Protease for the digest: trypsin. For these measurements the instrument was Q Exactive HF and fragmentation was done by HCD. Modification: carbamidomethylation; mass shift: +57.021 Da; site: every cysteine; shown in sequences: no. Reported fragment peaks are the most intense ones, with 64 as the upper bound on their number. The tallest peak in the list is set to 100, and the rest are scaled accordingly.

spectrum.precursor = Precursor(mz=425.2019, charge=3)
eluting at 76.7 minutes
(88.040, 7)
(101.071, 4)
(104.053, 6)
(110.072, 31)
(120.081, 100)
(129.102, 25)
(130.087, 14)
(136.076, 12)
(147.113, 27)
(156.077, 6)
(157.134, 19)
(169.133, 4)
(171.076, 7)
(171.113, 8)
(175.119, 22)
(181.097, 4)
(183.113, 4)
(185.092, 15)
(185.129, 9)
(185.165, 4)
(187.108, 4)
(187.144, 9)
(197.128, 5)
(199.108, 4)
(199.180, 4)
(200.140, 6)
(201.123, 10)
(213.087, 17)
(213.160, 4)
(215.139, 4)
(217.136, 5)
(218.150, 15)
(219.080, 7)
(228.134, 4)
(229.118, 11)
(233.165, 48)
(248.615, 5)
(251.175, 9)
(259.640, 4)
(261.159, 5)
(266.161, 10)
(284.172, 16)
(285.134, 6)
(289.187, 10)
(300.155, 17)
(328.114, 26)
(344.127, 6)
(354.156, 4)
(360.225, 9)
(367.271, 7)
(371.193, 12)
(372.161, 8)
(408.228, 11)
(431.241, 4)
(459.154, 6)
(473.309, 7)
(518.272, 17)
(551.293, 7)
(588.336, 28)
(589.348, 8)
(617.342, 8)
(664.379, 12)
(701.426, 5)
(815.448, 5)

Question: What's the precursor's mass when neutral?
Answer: It is 1272.584 Da, since (m/z − 1.00728) × 3 gives that value.

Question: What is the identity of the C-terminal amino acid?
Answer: Lysine [K].

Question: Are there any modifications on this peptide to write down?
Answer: The answer is no.

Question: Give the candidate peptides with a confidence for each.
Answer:
* DPDMPTVSFHK - very high

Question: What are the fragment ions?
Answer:
a1 88.040
M immonium 104.053
H immonium 110.072
F immonium 120.081
y1-H2O 129.102
y1-NH3 130.087
y1 147.113
int. PT-CO 171.113
int. PT-H2O 181.097
int. TV-H2O 183.113
a2 185.092
int. VS 187.108
int. PT 199.108
int. TV 201.123
b2 213.087
y4^2 259.640
y2-H2O 266.161
y2 284.172
int. FH 285.134
b3 328.114
int. PDM 344.127
y7^2 408.228
y3 431.241
b4 459.154
y4 518.272
y5 617.342
y7 815.448

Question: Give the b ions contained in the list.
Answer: b2, b3 and b4.

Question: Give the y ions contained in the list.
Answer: y1, y2, y3, y4, y5 and y7.

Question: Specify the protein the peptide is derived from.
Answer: Cell death abnormality protein 1 (ced-1, Q9XWD6, Caenorhabditis elegans), residues 940 to 950.

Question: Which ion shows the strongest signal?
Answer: m/z 120.081, ion F immonium, the immonium ion of phenylalanine.